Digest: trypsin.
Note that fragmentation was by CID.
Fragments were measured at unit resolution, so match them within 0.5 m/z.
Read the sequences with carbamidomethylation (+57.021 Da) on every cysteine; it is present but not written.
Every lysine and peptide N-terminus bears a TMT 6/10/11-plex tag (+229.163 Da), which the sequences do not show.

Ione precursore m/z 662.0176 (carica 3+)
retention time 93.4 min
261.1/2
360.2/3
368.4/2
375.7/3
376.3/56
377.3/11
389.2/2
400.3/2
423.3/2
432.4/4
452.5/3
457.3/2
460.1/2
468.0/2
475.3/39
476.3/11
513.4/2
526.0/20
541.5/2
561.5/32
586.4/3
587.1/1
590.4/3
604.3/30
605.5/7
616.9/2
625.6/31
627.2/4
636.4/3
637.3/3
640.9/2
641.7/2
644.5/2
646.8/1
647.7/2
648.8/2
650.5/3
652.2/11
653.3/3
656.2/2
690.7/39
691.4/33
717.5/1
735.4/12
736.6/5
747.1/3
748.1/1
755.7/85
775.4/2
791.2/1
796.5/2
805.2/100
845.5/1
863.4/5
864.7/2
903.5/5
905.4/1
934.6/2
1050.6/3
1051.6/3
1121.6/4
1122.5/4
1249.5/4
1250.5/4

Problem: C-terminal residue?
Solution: It is lysine (K).

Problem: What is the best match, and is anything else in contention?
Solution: SCIGQQFAQMEVK
Confidence in the match: 99%
Runners-up: -

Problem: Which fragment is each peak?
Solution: b12(2+) 805.2, b11(2+) 755.7, y1 376.3, y2 475.3, b10(2+) 690.7, b8(2+) 561.5, b9(2+) 625.6, y3 604.3, b7(2+) 526.0, y4 735.4, y1 iso1 377.3, y2 iso1 476.3, y5 863.4, b6 903.5, b8 1121.6, y5(2+) 432.4, b9 1249.5, b9 iso1 1250.5, b7 1050.6, b3 590.4, y3-H2O 586.4, b7 iso1 1051.6, y6 934.6, precursor-H2O(3+) 656.2

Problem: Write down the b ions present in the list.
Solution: b3, b6, b7, b8, b9, b10, b11 and b12.